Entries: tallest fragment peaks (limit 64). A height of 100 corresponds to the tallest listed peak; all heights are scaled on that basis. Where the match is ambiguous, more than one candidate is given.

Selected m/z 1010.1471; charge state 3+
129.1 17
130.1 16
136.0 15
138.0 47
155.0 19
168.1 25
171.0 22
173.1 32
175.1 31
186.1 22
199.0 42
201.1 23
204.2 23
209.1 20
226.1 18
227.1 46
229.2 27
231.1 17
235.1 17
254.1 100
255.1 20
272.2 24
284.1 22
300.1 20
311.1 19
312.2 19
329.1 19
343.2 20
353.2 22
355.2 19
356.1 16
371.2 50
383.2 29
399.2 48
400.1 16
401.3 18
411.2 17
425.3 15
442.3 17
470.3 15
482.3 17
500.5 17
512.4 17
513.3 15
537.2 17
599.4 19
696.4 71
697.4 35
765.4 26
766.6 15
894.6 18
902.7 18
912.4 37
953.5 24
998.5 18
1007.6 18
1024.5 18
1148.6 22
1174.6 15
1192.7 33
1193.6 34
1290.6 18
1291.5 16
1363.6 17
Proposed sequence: ATVVVEATEPEPSGSIGNPAASTS(ph)PSLSHR [95%]
Modified residues: phosphorylation on S24; Molecular formula: C124H203N36O50P; Calculated monoisotopic mass: 3027.4186 Da; Precursor error: +0.3 ppm; Share of listed intensity explained: 51%; Cleavages seen: 11 of 29; Neutral mass: 3027.419 Da; Order taken from the database: A1-T2, E6-N18, A20-S24, P25-S26
Peak identities:
- b2-18, 155.0
- b2, 173.1
- y1, 175.1
- b3-18, 254.1
- b3, 272.2
- y2, 312.2
- a4, 343.2
- b4-18, 353.2
- b4, 371.2
- y7-98^2, 383.2
- y3, 399.2
- y3+i, 400.1
- a5, 442.3
- b5, 470.3
- y4, 512.4
- b6 or y5, 599.4
- y6, 696.4
- y6+i, 697.4
- y7-98, 765.4
- y7-98+i, 766.6
- y18-18^2, 894.6
- y9-98, 953.5
- y20-18^2, 1007.6
- y12-98, 1192.7
- y11, 1193.6
- y12, 1290.6
- y12+i, 1291.5
- y14-98, 1363.6

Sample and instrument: Source organism: Mus musculus. The measurements were made on Orbitrap Fusion Lumos. Low-resolution MS/MS; allow 0.5 m/z on fragment masses.